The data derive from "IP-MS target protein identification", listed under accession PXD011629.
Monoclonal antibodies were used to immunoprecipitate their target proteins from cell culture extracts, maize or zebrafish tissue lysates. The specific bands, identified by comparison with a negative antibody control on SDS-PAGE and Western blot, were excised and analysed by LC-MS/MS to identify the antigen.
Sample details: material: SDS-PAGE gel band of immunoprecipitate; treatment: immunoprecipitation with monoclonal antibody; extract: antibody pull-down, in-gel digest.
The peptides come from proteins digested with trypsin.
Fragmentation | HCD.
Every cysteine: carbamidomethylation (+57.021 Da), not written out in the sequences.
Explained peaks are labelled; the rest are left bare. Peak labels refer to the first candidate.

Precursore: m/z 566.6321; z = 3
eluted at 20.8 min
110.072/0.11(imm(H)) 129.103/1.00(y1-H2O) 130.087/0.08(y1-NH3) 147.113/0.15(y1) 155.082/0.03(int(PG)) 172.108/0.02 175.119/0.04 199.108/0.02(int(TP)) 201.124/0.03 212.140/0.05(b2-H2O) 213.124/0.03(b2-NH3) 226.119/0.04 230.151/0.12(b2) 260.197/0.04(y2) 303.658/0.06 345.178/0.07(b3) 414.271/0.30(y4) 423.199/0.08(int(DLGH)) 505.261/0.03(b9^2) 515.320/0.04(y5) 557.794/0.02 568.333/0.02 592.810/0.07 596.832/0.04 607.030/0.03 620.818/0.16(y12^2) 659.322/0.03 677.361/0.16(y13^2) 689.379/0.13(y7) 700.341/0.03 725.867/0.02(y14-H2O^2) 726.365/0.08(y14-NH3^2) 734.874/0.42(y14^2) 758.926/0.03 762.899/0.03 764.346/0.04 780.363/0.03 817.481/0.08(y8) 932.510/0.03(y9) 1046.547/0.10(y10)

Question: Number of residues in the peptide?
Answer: 16 residues long.

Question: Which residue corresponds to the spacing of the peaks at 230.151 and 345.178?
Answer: The step is 115.027; aspartate (D) has residue mass 115.027 and matches it.

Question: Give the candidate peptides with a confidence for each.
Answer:
* TKDLGHNDKSSTPGLK (99%)

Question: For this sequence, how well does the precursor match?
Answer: Calculation gives m/z 566.6321, hence an error of 0.0 ppm.

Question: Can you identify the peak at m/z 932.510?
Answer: The annotation at m/z 932.510 is y9, which stands for the last 9 residues (DKSSTPGLK), charge 1+.

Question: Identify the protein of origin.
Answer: Transducin-like enhancer protein 3 (TLE3, Q04726, Homo sapiens), residues 301 to 316.

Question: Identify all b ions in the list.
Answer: b2, b3 and b9.